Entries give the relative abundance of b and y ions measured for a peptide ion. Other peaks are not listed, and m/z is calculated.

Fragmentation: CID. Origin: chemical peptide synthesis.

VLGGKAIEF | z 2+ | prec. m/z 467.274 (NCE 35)
834.472 = 40 (y8), 768.461 = 320 (b8), 721.388 = 999 (y7), 664.366 = 40 (y6), 639.419 = 110 (b7),
526.335 = 10 (b6), 455.298 = 30 (b5), 417.740 = 50 (y8(2+)), 408.213 = 10 (y3), 384.734 = 80 (b8(2+)),
361.198 = 10 (y7(2+)), 295.129 = 40 (y2), 270.181 = 30 (b3), 213.160 = 300 (b2), 166.086 = 170 (y1)

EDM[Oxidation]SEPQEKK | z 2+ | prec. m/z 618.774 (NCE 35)
1090.436 = 70 (b9), 992.472 = 30 (y8), 962.341 = 170 (b8), 845.436 = 210 (y7), 833.298 = 20 (b7),
758.404 = 110 (y6), 629.362 = 859 (y5), 608.187 = 70 (b5), 554.253 = 300 (y9(2+)), 545.721 = 40 (b9(2+)),
532.309 = 20 (y4), 496.740 = 999 (y8(2+)), 479.144 = 30 (b4), 423.222 = 20 (y7(2+)), 404.250 = 60 (y3),
392.112 = 50 (b3), 379.706 = 20 (y6(2+)), 275.208 = 210 (y2)

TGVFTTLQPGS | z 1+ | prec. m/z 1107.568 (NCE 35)
1002.525 = 71 (b10), 945.504 = 31 (b9), 850.430 = 31 (y8), 848.451 = 999 (b8), 720.393 = 133 (b7),
703.362 = 10 (y7), 607.309 = 31 (b6), 602.314 = 10 (y6), 506.261 = 20 (b5), 388.183 = 41 (y4)

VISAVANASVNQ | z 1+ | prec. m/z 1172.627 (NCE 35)
1026.558 = 710 (b11), 960.474 = 263 (y10), 912.515 = 999 (b10), 873.442 = 210 (y9), 813.446 = 394 (b9),
802.405 = 79 (y8), 726.414 = 999 (b8), 703.337 = 368 (y7), 655.377 = 210 (b7), 632.300 = 263 (y6),
541.334 = 79 (b6), 518.257 = 53 (y5)

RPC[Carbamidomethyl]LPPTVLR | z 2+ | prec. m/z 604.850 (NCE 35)
1052.592 = 999 (y9), 1034.582 = 922 (b9), 955.539 = 230 (y8), 921.497 = 692 (b8), 822.429 = 307 (b7),
795.509 = 230 (y7), 682.425 = 692 (y6), 624.329 = 77 (b5), 585.372 = 154 (y5), 527.276 = 692 (b4),
517.794 = 230 (b9(2+)), 461.252 = 154 (b8(2+)), 341.716 = 384 (y6(2+)), 175.119 = 230 (y1)

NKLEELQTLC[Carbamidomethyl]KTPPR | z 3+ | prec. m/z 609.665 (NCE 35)
1069.589 = 10 (b9), 972.530 = 30 (y8), 956.505 = 20 (b8), 871.482 = 20 (y7), 856.972 = 10 (y14(2+)),
855.457 = 20 (b7), 792.924 = 999 (y13(2+)), 758.398 = 80 (y6), 736.382 = 629 (y12(2+)), 729.885 = 60 (b12(2+)),
727.398 = 140 (b6), 679.361 = 20 (b11(2+)), 671.861 = 150 (y11(2+)), 598.367 = 310 (y5), 550.798 = 30 (y9(2+)),
535.298 = 30 (b9(2+)), 486.768 = 30 (y8(2+)), 485.272 = 40 (b4), 478.756 = 20 (b8(2+)), 470.272 = 120 (y4),
436.245 = 20 (y7(2+)), 379.703 = 30 (y6(2+)), 369.224 = 110 (y3), 356.229 = 80 (b3), 272.172 = 20 (y2),
243.145 = 50 (b2)

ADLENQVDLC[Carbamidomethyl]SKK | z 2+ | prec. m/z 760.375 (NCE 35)
1373.637 = 20 (b12), 1245.542 = 10 (b11), 1220.594 = 50 (y10), 1158.510 = 20 (b10), 1091.551 = 270 (y9),
998.479 = 40 (b9), 977.508 = 100 (y8), 885.395 = 120 (b8), 849.450 = 270 (y7), 770.368 = 40 (b7),
750.381 = 270 (y6), 724.856 = 50 (y12(2+)), 671.299 = 70 (b6), 667.343 = 999 (y11(2+)), 635.354 = 360 (y5),
610.801 = 110 (y10(2+)), 546.279 = 160 (y9(2+)), 543.241 = 40 (b5), 522.270 = 120 (y4), 429.198 = 40 (b4),
375.694 = 10 (y6(2+)), 362.240 = 40 (y3), 300.155 = 20 (b3), 275.208 = 10 (y2)

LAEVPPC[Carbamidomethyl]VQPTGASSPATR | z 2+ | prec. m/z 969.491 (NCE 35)
1525.743 = 230 (y15), 1494.726 = 20 (b15), 1428.690 = 40 (y14), 1320.662 = 20 (b13), 1171.607 = 20 (y12),
1072.538 = 60 (y11), 994.503 = 60 (b9), 944.480 = 110 (y10), 877.431 = 20 (y17(2+)), 866.444 = 40 (b8),
812.909 = 120 (y16(2+)), 767.376 = 10 (b7), 763.375 = 999 (y15(2+)), 746.379 = 20 (y8), 618.321 = 20 (y6),
531.289 = 10 (y5), 444.257 = 20 (y4), 413.239 = 30 (b4), 314.171 = 20 (b3)

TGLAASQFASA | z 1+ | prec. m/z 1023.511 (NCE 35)
934.463 = 731 (b10), 922.463 = 12 (y10), 865.441 = 37 (y9), 847.431 = 999 (b9), 776.394 = 682 (b8),
752.357 = 122 (y8), 681.320 = 97 (y7), 629.325 = 244 (b7), 610.283 = 158 (y6), 523.251 = 97 (y5),
501.267 = 37 (b6), 414.235 = 49 (b5), 395.193 = 49 (y4)

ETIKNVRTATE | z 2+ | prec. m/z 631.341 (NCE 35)
1114.621 = 107 (b10), 1031.584 = 71 (y9), 1013.574 = 71 (b9), 918.500 = 285 (y8), 841.489 = 107 (b7),
790.405 = 999 (y7), 676.362 = 321 (y6), 586.320 = 285 (b5), 577.294 = 464 (y5), 566.820 = 321 (y10(2+)),
557.814 = 606 (b10(2+)), 516.296 = 428 (y9(2+)), 507.291 = 214 (b9(2+)), 472.277 = 143 (b4), 459.754 = 250 (y8(2+)),
249.108 = 36 (y2), 231.098 = 71 (b2)

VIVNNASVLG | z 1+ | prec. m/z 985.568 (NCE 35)
910.536 = 999 (b9), 797.452 = 509 (b8), 698.383 = 60 (b7), 611.351 = 50 (b6), 560.304 = 20 (y6),
540.314 = 10 (b5), 426.271 = 10 (b4)